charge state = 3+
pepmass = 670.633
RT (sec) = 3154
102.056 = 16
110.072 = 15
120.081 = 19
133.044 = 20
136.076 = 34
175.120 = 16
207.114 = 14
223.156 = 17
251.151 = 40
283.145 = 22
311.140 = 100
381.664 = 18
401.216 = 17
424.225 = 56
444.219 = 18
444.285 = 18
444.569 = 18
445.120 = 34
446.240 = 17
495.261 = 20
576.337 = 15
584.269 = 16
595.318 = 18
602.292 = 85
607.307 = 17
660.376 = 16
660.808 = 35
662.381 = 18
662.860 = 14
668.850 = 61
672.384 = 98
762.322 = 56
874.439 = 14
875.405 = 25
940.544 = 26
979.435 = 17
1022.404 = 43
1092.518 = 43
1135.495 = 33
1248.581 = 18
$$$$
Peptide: EAERDEYELLC(cam)PDNTR, 90%
Modifications: carbamidomethylation on C11 | Formula: C82H128N24O33S | Bond coverage: 5 of 15 | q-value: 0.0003 | Protein match: Lactotransferrin (LTF, P02788) | Neutral mass: 2008.877 Da | Residues the ladder does not order: E1-E8, P12-T15
Peaks accounted for: y5 (602.292); y6 (762.322); b8 (1022.404); immonium Y (136.076); b9 (1135.495); y7 (875.405); immonium C(cam) (133.044); b10 (1248.581); y6++ (381.664); a1 (102.056); y1 (175.120)

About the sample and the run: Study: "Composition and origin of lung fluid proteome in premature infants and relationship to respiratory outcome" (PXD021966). The sample was obtained from Homo sapiens. Sample details: material: tracheal aspirate; clinical group: intubated premature infant with lung injury. The protease used was trypsin. Mass spectrometer: Q Exactive. Fragmentation method: HCD.